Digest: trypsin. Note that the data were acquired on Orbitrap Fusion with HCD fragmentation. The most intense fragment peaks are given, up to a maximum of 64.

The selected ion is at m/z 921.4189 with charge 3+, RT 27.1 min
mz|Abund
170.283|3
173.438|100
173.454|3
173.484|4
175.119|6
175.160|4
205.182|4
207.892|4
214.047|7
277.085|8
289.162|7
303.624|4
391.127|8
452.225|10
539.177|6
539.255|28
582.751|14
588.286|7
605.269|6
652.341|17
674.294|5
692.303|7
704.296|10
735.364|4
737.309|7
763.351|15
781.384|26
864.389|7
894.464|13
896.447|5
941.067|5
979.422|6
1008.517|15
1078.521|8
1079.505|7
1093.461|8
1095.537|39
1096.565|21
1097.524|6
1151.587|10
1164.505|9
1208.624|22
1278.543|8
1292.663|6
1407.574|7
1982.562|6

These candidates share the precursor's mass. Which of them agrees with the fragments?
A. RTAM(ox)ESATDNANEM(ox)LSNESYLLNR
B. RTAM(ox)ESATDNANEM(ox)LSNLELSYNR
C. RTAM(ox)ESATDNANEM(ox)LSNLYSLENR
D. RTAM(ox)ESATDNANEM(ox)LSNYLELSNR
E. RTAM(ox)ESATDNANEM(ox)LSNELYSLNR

B, that is, RTAM(ox)ESATDNANEM(ox)LSNLELSYNR.

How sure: 0.99
Fragment annotation: 175.119 [y1], 277.085 [internal M(ox)E], 289.162 [y2], 391.127 [internal NEM(ox)], 452.225 [y3], 539.255 [y4], 582.751 [b11²⁺], 605.269 [b5], 652.341 [y5], 674.294 [b6-H2O], 692.303 [b6], 704.296 [b13²⁺], 763.351 [b7], 781.384 [y6], 864.389 [b8], 894.464 [y7], 979.422 [b9], 1008.517 [y8], 1078.521 [y9-NH3], 1079.505 [y19²⁺], 1093.461 [b10], 1095.537 [y9], 1164.505 [b11], 1208.624 [y10], 1278.543 [b12], 1407.574 [b13]